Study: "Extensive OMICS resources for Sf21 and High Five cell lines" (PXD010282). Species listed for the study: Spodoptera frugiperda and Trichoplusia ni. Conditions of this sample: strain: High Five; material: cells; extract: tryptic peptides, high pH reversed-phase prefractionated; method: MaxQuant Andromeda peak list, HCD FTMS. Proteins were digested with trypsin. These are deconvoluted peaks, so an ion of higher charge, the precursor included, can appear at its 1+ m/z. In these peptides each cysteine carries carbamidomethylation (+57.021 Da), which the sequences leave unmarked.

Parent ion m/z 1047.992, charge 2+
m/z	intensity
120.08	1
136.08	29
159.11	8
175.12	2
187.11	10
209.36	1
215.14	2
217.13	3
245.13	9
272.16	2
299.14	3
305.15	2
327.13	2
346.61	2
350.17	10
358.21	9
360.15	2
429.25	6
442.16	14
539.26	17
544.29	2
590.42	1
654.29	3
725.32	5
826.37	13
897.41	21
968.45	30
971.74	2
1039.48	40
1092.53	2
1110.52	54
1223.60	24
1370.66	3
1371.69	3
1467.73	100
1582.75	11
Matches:
* SVYYDPFLAAAATADSNYR, 99%
Calculated mass: 2093.9694 Da
Share of listed intensity explained: 96%
Cleavages seen: 15 of 18
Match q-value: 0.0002
Protein match: RNA binding protein fox-1 homolog 3 isoform X4 (LOC118266813, A0A9R0F4W6)
Species: Spodoptera frugiperda
Measured neutral mass: 2093.969 Da
Order not fixed by the main ion series: S1-V2, S16-Y18
Assignments:
175.12	y1
539.26	y4
654.29	y5
826.37	y7
897.41	y8
968.45	y9
1039.48	y10
1110.52	y11
1223.60	y12
1467.73	y14
1582.75	y15
187.11	b2
350.17	b3
725.32	b6
1370.66	b13
159.11	a2
217.13	int. PF-CO
245.13	int. PF
299.14	int. YY-CO
327.13	int. YY
358.21	int. PFL
360.15	int. DPF
429.25	int. PFLA
442.16	int. YYD
120.08	imm F
136.08	imm Y